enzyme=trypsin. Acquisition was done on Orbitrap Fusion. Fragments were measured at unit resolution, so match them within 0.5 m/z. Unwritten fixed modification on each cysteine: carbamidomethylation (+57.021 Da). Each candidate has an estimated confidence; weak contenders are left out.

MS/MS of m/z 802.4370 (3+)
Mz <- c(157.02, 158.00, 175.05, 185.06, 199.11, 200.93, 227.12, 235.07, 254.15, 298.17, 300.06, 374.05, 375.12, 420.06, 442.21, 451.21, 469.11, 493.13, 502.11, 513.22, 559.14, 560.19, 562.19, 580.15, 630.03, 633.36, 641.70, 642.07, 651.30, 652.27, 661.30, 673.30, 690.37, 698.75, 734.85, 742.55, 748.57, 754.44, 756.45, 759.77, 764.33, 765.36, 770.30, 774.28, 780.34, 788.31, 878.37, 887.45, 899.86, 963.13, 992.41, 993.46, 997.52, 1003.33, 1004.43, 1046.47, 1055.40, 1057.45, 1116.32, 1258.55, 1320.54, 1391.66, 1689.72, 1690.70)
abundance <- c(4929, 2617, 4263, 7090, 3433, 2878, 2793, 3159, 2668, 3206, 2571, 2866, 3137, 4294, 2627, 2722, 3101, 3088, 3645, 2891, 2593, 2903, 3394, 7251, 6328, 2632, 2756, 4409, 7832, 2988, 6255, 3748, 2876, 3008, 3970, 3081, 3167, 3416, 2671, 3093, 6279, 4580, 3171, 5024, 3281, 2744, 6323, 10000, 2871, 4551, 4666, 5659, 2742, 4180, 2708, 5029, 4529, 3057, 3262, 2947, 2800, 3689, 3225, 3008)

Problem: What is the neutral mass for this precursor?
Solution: With 1.00728 as the proton mass, (m/z − 1.00728) × 3 = 2404.289 Da.

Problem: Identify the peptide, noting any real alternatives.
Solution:
- IALPANHPSLATNLNNLAELYR: 99%

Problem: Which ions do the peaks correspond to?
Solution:
* 175.05 = y(1)
* 451.21 = y(3)
* 580.15 = y(4)
* 651.30 = y(5)
* 764.33 = y(6)
* 878.37 = y(7)
* 992.41 = y(8)
* 1320.54 = y(11)
* 661.30 = y(11)^2
* 1391.66 = y(12)
* 185.06 = b(2)
* 298.17 = b(3)
* 1116.32 = b(21)^2
* 442.21 = b(9)-18^2
* 157.02 = a(2) or y(1)-18
* 652.27 = y(5)+i

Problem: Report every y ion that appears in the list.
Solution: y1, y3, y4, y5, y6, y7, y8, y11 and y12.